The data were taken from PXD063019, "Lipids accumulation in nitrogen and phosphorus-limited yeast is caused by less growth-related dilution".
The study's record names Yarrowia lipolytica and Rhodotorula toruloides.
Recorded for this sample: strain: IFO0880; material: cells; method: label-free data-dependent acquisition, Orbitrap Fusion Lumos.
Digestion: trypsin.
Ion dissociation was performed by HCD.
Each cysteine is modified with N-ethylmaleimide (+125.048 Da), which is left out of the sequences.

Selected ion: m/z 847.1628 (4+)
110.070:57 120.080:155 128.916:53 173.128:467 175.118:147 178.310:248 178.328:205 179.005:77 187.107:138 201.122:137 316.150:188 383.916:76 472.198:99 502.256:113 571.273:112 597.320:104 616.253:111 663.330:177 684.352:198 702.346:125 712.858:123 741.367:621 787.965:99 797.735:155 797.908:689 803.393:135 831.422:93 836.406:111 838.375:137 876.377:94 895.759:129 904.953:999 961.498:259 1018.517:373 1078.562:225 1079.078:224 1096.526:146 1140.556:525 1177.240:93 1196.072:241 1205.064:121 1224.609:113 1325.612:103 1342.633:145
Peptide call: TVDVSSIFEQDENIDVIGVTQGHGFEGVTHR
Certainty: 99%
Modified residues: none
Molecular formula: C146H225N41O52
Error: -0.0 ppm
Explained intensity: 70%
Order taken from the database: T1-V2, V4-S5, S6-I7, F8-E9, D11-E12, D15-V16, T20-Q21, G22-H30
Assigned peaks: {"y17²⁺": 904.953, "y15²⁺": 797.908, "y14²⁺": 741.367, "y21²⁺": 1140.556, "a2": 173.128, "y19²⁺": 1018.517, "y18²⁺": 961.498, "y22-NH3²⁺": 1196.072, "b7-H2O": 684.352, "b3": 316.150, "y12²⁺": 663.330, "immonium F": 120.080, "y1": 175.118, "y10": 1096.526, "y24²⁺": 1342.633, "VS internal": 187.107, "b2": 201.122, "y22³⁺": 803.393, "y13²⁺": 712.858, "b5": 502.256, "b6-H2O": 571.273, "b8-H2O": 831.422, "immonium H": 110.070}